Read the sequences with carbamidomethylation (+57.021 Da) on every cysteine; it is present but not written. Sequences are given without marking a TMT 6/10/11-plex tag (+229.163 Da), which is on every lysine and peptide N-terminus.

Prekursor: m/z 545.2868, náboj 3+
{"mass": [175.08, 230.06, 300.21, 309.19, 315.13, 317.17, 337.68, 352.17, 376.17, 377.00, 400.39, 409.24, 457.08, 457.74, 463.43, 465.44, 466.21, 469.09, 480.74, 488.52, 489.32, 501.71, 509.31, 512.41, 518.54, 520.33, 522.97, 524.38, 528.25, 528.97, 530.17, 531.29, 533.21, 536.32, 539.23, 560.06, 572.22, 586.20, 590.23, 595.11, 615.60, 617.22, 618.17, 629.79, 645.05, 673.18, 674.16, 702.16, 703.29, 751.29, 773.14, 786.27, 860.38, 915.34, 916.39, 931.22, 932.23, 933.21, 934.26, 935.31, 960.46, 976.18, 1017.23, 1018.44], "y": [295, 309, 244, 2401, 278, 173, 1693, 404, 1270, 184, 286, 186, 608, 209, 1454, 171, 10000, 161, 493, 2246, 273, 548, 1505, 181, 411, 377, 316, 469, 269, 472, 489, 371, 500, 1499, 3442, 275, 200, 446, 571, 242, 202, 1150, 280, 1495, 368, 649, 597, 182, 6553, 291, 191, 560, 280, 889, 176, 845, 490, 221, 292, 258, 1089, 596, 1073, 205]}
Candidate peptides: {"EACIPCGPGSK": 0.99}
Mods: only the fixed ones
Calculated monoisotopic mass: 1632.8369 Da
Precursor error: +1.0 ppm
Cleavages seen: 7 of 10
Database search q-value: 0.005
Protein match: Endosome/lysosome-associated apoptosis and autophagy regulator family member 2 (Elapor2, Q3UZV7)
Position in protein: 651-661
Species: Mus musculus
Ions assigned: 376.17 [y1+], 463.43 [y2+], 520.33 [y3+], 617.22 [y4+], 309.19 [y4++], 337.68 [y5++], 931.22 [y7+], 466.21 [y7++], 522.97 [y8++], 590.23 [b3+], 703.29 [b4+], 960.46 [b6+], 480.74 [b6++], 1017.23 [b7+], 509.31 [b7++], 586.20 [b9++], 572.22 [b3-H2O+], 539.23 [parent-H2O+++], 377.00 [y1+ M+1], 618.17 [y4+ M+1], 932.23 [y7+ M+1]

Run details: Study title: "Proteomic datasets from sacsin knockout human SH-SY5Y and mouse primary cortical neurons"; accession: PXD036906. The sample derives from Mus musculus. Protein cleavage by trypsin. How were the ions fragmented? By CID. Fragment masses are of low resolution, good to about 0.5 m/z.